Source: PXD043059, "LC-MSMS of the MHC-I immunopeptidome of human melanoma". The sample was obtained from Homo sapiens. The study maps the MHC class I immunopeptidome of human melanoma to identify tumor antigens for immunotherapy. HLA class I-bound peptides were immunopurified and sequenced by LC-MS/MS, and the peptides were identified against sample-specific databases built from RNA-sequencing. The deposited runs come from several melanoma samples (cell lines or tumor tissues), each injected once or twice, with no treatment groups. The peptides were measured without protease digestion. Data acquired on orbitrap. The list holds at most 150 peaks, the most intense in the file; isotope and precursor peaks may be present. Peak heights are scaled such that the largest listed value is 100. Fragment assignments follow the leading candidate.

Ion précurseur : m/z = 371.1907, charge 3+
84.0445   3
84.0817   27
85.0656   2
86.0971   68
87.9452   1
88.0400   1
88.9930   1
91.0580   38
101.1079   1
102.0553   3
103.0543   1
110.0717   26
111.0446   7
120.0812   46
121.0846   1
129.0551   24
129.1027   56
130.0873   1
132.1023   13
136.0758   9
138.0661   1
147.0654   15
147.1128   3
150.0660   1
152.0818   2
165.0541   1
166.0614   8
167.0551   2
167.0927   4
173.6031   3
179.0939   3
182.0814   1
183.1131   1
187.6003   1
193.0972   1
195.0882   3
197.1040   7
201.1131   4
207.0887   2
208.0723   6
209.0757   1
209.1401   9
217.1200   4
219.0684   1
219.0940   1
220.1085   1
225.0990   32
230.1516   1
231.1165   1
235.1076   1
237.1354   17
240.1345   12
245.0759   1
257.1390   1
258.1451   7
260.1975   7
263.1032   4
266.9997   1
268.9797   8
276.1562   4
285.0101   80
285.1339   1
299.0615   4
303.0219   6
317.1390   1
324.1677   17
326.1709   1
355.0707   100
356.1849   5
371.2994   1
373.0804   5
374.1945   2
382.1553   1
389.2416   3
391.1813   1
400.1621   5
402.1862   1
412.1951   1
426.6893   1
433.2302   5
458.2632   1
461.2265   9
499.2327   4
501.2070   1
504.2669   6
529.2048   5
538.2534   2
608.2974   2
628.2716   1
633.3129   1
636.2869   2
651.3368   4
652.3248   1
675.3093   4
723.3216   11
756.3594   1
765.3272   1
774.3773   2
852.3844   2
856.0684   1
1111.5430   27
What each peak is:
132.1023,y_1
260.1975,y_2
389.2416,y_3
504.2669,y_4
651.3368,y_5
326.1709,y_5^2
225.0990,b_2
324.1677,b_3
461.2265,b_4
231.1165,b_4^2
608.2974,b_5
723.3216,b_6
426.6893,b_7^2
207.0887,b_2-H2O
197.1040,a_2
433.2302,a_4
374.1945,int HVH
400.1621,int HFD
499.2327,int VHFD
529.2048,int HFDE
84.0445,imm(E-H2O)
84.0817,imm(K-NH3)
86.0971,imm(L/I)
88.0400,imm(D)
101.1079,imm(K)
102.0553,imm(E)
110.0717,imm(H)
120.0812,imm(F)
121.0846,imm(F) isotope
Leading candidate: SHVHFDEKL - near certain
Error: +4.0 ppm
Share of listed intensity explained: 37%
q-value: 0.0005
Organism: Homo sapiens
Precursor neutral mass: 1110.550 Da
Residues the ladder does not order: S1-H2